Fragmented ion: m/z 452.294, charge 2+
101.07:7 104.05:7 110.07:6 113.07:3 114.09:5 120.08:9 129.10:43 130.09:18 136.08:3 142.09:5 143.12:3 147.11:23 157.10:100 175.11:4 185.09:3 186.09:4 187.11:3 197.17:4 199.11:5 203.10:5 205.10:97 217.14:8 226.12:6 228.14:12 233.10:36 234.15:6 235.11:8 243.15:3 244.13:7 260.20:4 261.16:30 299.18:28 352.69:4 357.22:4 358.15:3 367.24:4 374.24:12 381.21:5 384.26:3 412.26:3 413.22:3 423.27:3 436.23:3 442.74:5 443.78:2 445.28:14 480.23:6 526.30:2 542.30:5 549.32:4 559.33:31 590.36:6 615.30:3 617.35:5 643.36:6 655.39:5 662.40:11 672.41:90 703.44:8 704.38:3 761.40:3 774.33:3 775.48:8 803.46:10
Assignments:
mz,ion
129.10,y_1-H2O
147.11,y_1
130.09,y_1-NH3
662.40,y_6
775.48,y_7
104.05,immonium M
234.15,y_2
549.32,y_5
436.23,y_4
443.78,p-NH3++
Best candidate: KLLLAMSK, probability 90%
Mods: none | Elemental formula: C41H78N10O10S | Calculated mass: 902.5623 Da | Explained intensity: 16% | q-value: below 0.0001 | Precursor neutral mass: 902.573 Da
Probable second peptide in the scan: TMLNALNK, 2+, precursor 452.76. Ions: b_2 233.10, y_2 261.16, y_3 374.24, y_4 445.28, y_5 559.33, y_6 672.41, y_7 803.46

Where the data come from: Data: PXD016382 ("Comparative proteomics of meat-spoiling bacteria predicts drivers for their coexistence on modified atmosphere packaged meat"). The sample: material: bacterial cells; medium: meat simulation medium; time: exponential growth phase. Cleaved with trypsin. Acquisition details: instrument Q Exactive HF-X, fragmentation HCD.